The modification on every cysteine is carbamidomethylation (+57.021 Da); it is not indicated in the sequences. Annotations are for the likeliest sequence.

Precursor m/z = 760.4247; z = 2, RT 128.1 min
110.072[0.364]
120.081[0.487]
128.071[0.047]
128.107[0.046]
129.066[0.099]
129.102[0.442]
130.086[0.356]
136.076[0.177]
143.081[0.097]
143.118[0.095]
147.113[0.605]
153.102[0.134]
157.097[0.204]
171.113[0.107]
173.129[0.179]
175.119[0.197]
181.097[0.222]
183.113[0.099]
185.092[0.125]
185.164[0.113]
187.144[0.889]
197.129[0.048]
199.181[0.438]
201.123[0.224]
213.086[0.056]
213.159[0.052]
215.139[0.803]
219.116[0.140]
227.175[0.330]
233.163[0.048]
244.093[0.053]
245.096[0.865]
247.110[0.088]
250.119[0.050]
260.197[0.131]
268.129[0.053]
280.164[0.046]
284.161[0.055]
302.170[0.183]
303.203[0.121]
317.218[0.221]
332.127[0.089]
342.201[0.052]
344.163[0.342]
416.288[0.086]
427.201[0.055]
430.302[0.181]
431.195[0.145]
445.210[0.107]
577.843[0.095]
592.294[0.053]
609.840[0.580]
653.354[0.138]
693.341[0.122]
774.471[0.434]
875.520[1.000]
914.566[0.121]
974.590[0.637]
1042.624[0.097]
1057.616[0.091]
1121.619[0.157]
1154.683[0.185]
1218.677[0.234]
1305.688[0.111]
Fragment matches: 875.520: y_9, 187.144: a_2, 245.096: int(PM[Oxidation]), 215.139: b_2, 974.590: y_10, 147.113: y_1, 609.840: y_12^2+, 129.102: y_1-18, 774.471: y_8, 130.086: y_1-17, 344.163: int(PM[Oxidation]V), 1218.677: y_12, 201.123: int(LS), 317.218: y_3, 157.097: int(SP-28), 1154.683: y_12-64, 302.170: b_3, 430.302: y_4, 173.129: int(LS-28), 1121.619: y_11, 431.195: int(SPM[Oxidation]V), 219.116: int(M[Oxidation]V-28), 653.354: y_13^2+, 260.197: y_2, 185.092: int(SP), 185.164: int(VL-28), 171.113: int(LG), 445.210: int(LSPM[Oxidation]), 183.113: int(LS-18), 577.843: y_12-64^2+, 143.118: int(LG-28), 332.127: int(SPM[Oxidation]), 247.110: int(M[Oxidation]V), 284.161: b_3-18, 213.159: int(VL), 197.129: b_2-18
Top hit: TLSPM[Oxidation]VTGTSVLGLK
Chance of being right: 0.99
Formula: C66H118N16O22S; Precursor error: +1.4 ppm; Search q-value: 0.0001; Neutral mass: 1518.835 Da; Order not shown by the fragments: T1-L2, G8-V11

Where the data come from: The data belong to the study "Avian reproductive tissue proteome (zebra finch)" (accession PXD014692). Organism of origin: Taeniopygia guttata. Sample details: run type: fraction series; extract: RIPA buffer protein extract, SDS-PAGE in-gel tryptic digest. The proteins underwent trypsin digestion. Instrument: Q Exactive, HCD.